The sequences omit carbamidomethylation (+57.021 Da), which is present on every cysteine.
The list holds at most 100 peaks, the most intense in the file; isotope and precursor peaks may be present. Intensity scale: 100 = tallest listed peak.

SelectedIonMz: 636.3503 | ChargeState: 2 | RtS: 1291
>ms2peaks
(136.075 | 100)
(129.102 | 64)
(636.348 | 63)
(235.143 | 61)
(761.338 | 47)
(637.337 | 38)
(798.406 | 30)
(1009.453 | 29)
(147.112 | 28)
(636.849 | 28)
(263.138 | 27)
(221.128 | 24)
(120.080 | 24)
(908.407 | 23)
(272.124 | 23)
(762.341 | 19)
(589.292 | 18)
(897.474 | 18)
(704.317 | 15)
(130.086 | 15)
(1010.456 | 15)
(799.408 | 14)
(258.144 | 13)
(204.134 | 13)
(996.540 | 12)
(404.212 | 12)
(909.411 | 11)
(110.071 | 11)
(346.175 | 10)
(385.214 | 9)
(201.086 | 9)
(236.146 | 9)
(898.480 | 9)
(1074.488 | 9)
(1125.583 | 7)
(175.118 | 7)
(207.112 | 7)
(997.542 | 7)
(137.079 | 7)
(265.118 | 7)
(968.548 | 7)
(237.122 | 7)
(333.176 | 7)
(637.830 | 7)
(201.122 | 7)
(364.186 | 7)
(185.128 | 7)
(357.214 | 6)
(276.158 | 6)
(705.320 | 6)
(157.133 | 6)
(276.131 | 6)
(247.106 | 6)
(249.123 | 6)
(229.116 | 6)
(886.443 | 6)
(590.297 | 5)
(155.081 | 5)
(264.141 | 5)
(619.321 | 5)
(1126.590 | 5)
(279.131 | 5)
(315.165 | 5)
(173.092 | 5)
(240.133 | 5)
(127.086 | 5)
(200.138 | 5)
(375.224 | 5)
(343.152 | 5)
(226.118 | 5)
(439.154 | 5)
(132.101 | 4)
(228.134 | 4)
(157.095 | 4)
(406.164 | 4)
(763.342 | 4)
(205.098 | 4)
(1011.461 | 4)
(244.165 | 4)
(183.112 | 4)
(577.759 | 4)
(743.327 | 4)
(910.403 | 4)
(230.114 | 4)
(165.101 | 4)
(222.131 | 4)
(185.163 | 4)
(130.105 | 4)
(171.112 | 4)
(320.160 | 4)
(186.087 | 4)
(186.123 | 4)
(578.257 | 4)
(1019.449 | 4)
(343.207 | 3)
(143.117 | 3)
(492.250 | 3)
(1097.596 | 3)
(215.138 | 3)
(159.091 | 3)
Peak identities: 129.102 [y(1)-H2O] | 130.086 [y(1)-NH3] | 130.105 [y(1)-H2O isotope] | 147.112 [y(1)] | 258.144 [y(2)-H2O] | 276.158 [y(2)] | 357.214 [y(3)-H2O] | 375.224 [y(3)] | 385.214 [b(3)] | 636.348 [precursor^2] | 636.849 [precursor^2 isotope] | 798.406 [b(7)] | 799.408 [b(7) isotope] | 897.474 [b(8)] | 898.480 [b(8) isotope] | 968.548 [a(9)] | 996.540 [b(9)] | 997.542 [b(9) isotope] | 1097.596 [y(10)-H2O] | 1125.583 [b(10)] | 1126.590 [b(10) isotope]
Best candidate: RIDQGIDVVEK
Confidence: 99%
Lower-ranked matches: none
Modified residues: none
Precursor mass error: -1.6 ppm
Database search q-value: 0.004
Measured neutral mass: 1270.686 Da
Peptide ends: one end was not made by the enzyme

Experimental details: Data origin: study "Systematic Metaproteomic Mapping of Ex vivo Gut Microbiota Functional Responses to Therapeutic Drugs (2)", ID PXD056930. Sample details: organism: human gut metagenome; material: feces (ex vivo cultured gut microbiota). Proteolysis: trypsin. Measured on Orbitrap Exploris 480 (HCD).